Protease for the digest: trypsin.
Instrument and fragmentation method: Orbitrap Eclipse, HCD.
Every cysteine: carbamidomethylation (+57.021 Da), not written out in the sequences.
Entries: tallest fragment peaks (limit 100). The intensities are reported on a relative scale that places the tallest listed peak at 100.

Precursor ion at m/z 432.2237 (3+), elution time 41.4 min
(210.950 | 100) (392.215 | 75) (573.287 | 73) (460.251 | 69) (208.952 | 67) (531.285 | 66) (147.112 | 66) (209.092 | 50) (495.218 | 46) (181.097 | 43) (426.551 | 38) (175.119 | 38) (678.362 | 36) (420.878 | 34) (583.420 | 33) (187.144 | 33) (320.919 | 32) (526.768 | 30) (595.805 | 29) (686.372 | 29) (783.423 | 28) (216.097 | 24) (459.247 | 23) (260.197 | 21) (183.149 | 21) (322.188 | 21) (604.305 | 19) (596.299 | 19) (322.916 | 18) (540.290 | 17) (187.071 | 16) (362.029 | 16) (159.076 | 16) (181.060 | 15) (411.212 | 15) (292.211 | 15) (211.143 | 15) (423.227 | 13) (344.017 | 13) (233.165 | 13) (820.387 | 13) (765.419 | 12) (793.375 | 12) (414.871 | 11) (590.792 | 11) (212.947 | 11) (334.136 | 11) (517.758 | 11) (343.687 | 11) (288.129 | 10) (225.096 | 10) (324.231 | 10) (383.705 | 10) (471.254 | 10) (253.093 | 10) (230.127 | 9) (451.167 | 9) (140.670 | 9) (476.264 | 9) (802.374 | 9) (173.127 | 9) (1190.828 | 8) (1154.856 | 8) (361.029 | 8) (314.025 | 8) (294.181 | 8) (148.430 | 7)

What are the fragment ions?
y1 +K at 147.112 | y2 +I at 260.197 | y3(2+) +I at 187.144 | y5 +PI at 583.420 | y5(2+) at 292.211 | y9(2+) at 540.290 | b2 +SQ at 216.097 | y9-18(2+) at 531.285 | y10-17(2+) at 595.805 | prec-17(3+) at 426.551 | internal-PII at 324.231

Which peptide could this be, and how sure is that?
1. SQEDDHPIIIK, highly likely

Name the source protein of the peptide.
Biorientation of chromosomes in cell division protein 1 (H671_1g2864, A0A061IIC1), residues 2832 to 2842; the same sequence is also encoded elsewhere (other genes: 2).

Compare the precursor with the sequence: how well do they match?
The calculated m/z is 432.2261, so the error is -5.6 ppm.